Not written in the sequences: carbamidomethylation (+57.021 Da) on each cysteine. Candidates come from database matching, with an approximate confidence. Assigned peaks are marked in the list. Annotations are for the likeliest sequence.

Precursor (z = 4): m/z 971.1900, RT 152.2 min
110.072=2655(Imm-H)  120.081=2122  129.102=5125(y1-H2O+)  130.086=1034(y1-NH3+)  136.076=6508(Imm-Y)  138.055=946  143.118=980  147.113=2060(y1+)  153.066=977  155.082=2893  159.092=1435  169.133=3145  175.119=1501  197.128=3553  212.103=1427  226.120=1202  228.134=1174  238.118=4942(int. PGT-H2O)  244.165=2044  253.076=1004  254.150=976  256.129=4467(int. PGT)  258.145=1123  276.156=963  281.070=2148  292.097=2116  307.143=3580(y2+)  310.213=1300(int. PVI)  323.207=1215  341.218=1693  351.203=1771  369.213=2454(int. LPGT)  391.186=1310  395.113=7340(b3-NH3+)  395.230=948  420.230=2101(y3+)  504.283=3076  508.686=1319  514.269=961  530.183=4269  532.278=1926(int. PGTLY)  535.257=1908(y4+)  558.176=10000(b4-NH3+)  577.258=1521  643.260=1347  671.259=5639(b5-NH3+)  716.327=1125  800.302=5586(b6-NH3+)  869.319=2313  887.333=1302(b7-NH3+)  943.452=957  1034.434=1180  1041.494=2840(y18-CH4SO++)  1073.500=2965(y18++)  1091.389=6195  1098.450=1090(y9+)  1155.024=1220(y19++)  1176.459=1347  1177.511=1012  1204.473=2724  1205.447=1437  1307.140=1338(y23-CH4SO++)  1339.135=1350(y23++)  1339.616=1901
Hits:
1) CHNYLESMGLPGTLYPVIKEETNHSEM(ox)AEDLCK 0.90
Calculated monoisotopic mass: 3880.7416 Da
Precursor mass error: -2.8 ppm
Explained intensity: 53%
Bonds covered: 8 of 32
Order not shown by the fragments: C1-L10, P11-L14, P16-H24, S25-E29

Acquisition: Sample: Homo sapiens. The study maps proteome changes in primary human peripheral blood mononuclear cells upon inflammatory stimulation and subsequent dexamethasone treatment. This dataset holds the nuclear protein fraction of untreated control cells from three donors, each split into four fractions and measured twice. The sample: material: peripheral blood mononuclear cells; treatment: untreated control; extract: nuclear proteins; method: Q Exactive LC-MS/MS. Digestion was done with trypsin. Method used for fragmentation: HCD.